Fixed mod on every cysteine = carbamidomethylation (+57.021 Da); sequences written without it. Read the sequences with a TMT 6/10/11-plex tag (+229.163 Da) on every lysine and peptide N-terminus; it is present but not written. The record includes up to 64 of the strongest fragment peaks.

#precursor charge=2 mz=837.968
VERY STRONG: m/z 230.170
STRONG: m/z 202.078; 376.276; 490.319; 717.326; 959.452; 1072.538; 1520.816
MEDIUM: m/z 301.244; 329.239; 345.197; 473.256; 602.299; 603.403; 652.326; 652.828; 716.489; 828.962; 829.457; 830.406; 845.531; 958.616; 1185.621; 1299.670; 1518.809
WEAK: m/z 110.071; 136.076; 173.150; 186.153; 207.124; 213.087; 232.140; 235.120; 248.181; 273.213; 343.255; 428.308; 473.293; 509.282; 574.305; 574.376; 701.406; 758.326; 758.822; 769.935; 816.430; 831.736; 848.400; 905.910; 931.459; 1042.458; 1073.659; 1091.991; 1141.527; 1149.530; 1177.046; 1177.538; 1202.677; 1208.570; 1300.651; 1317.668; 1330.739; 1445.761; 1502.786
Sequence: DQEDIELLNK
Probability: 99%
Chemical formula: C67[13C]8H125N15[15N]2O25 | Monoisotopic mass: 1673.9242 Da | Source protein: Aldo/keto reductase (EU348_07735, A0A411DL45) | Protein positions: 302-311 | Cleavage: one end was not made by the enzyme
Ion assignments: 230.17 (whole tag); 345.20 (b1); 376.28 (y1); 473.26 (b2); 473.29 (y2-NH3); 490.32 (y2); 574.31 (a3); 602.30 (b3); 603.40 (y3); 716.49 (y4); 717.33 (b4); 828.96 (p-H2O(2+)); 829.46 (p-NH3(2+)); 830.41 (b5); 845.53 (y5); 931.46 (a6); 958.62 (y6); 959.45 (b6); 1072.54 (b7); 1185.62 (b8); 1202.68 (y8); 1299.67 (b9); 1330.74 (y9)

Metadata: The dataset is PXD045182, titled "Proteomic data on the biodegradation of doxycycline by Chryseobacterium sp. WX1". This sample is of Chryseobacterium sp. P567 origin. Sample details: strain: WX1; material: cells; time: 24 h; medium: doxycycline degradation medium. The proteins were cleaved with trypsin. The fragmentation method was HCD, and the measurements were made on Orbitrap Exploris 480.